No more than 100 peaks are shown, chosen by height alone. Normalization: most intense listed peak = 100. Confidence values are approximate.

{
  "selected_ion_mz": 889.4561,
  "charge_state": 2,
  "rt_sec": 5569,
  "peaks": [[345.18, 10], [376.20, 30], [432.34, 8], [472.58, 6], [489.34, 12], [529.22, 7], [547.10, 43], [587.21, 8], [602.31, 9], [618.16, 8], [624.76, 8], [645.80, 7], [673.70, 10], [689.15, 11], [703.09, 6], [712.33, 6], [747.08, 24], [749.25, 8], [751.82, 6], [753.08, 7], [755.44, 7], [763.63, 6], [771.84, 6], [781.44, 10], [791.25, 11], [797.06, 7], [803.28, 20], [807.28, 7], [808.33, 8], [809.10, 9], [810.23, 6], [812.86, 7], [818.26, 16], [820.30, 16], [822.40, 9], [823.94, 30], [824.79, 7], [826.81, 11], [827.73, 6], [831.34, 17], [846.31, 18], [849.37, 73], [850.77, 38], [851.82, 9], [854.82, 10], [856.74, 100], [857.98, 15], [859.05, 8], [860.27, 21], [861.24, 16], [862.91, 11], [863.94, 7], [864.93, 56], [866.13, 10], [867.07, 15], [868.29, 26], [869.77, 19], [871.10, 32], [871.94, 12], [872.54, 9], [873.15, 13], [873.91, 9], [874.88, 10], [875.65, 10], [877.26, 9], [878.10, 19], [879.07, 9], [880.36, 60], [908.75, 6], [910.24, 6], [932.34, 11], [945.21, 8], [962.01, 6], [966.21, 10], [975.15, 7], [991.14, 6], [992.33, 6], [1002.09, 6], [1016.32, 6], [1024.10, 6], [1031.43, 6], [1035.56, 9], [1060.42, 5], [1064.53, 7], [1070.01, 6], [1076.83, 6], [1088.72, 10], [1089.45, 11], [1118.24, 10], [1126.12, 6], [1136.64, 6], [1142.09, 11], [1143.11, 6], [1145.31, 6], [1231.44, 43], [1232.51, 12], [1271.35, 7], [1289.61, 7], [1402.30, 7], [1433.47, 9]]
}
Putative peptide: (+229.16)-DSDAEVY(+79.97)SIIK(+229.16)
Confidence: highly likely
Other contenders: (+229.16)-DSDAEVYS(+79.97)IIK(+229.16) [less likely]
Modifications: a TMT 6/10/11-plex tag on the N-terminus, phosphorylation on Y7 and a TMT 6/10/11-plex tag on K11 | Precursor mass error: +1.4 ppm | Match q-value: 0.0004 | Protein match: Serine hydroxymethyltransferase, cytosolic (Shmt1, P50431) | Residues the ladder does not order: none
Annotation (first sequence): 376.20 y1; 489.34 y2; 602.31 y3; 689.15 y4; 932.34 y5; 1031.43 y6; 1231.44 y8; 673.70 y9 2+; 1433.47 y10; 345.18 b1; 547.10 b3; 618.16 b4; 747.08 b5; 846.31 b6; 1089.45 b7; 1289.61 b9; 529.22 b3-H2O; 1271.35 b9-H2O; 880.36 p-H2O 2+; 1232.51 y8 iso1

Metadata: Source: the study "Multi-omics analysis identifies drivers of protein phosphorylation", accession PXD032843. The sample was taken from Mus musculus. Experimental condition: strain: Collaborative Cross strains (mixed in multiplex); material: liver; treatment: fasted 6 hours; extract: Fe-NTA phosphopeptide enrichment; multiplexed samples: male and female mice of 58 Collaborative Cross strains plus pooled reference. Protein digestion was performed with trypsin. The experiment used CID for fragmentation. Expect fragment mass errors of up to 0.5 m/z.